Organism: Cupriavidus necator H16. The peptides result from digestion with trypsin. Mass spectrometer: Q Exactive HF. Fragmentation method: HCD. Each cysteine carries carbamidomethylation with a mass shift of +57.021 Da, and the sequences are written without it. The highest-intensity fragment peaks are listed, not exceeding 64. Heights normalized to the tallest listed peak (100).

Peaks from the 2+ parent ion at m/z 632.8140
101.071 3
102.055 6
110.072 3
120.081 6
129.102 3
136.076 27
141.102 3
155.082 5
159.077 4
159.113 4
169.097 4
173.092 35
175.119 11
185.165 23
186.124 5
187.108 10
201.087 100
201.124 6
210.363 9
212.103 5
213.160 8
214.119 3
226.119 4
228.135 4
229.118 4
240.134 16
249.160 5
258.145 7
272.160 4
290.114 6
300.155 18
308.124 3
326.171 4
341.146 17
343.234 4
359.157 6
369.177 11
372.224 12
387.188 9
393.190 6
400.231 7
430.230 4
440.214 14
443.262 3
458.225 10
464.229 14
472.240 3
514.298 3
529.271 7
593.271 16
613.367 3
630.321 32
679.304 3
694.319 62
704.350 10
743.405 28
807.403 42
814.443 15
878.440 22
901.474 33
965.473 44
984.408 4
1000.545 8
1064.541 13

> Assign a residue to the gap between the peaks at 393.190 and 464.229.
Peak-to-peak difference 71.039; matches alanine (A), residue mass 71.037.

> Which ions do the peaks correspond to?
102.055: imm. E
159.077: SA internal
159.113: VS-CO internal
169.097: VS-H2O internal
173.092: a2
175.119: y1
187.108: VS internal
201.087: b2
201.124: EV-CO internal
229.118: EV internal
240.134: VSA-H2O internal
258.145: VSA internal
272.160: a3
300.155: b3
369.177: b4-H2O
387.188: b4
393.190: y3
400.231: y4-CH4SO
430.230: a5
440.214: b5-H2O
458.225: b5
464.229: y4
529.271: y5-CH4SO
593.271: y5
630.321: y6-CH4SO
694.319: y6
743.405: y7-CH4SO
807.403: y7
814.443: y8-CH4SO
878.440: y8
901.474: y9-CH4SO
965.473: y9
1000.545: y10-CH4SO
1064.541: y10

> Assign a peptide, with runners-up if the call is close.
AEVSAITEAAM(+15.99)R [99%]

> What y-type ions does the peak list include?
y1, y3, y4, y5, y6, y7, y8, y9 and y10.